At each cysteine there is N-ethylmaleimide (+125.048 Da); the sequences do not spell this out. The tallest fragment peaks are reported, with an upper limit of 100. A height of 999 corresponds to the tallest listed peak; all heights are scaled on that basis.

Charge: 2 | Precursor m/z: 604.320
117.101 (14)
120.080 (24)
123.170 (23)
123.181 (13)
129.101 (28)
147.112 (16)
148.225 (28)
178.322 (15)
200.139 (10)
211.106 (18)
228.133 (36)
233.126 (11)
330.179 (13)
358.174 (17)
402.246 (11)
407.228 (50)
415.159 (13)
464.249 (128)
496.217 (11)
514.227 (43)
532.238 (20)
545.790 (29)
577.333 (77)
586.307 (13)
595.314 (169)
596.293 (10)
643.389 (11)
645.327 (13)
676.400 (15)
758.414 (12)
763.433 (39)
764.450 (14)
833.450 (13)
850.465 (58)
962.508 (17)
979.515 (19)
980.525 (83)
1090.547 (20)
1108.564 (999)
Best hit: unknown
Measured neutral mass: 1206.625 Da

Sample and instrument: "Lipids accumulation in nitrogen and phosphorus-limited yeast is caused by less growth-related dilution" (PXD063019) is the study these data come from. Species in the dataset: Yarrowia lipolytica and Rhodotorula toruloides. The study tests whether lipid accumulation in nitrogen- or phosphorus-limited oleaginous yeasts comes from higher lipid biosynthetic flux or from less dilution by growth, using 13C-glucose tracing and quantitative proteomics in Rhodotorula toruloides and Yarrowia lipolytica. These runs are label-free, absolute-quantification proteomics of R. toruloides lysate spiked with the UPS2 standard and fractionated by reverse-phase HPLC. Sample details: strain: IFO0880; material: cells; method: label-free data-dependent acquisition, Orbitrap Fusion Lumos. The protease used was trypsin. Dissociation method: HCD.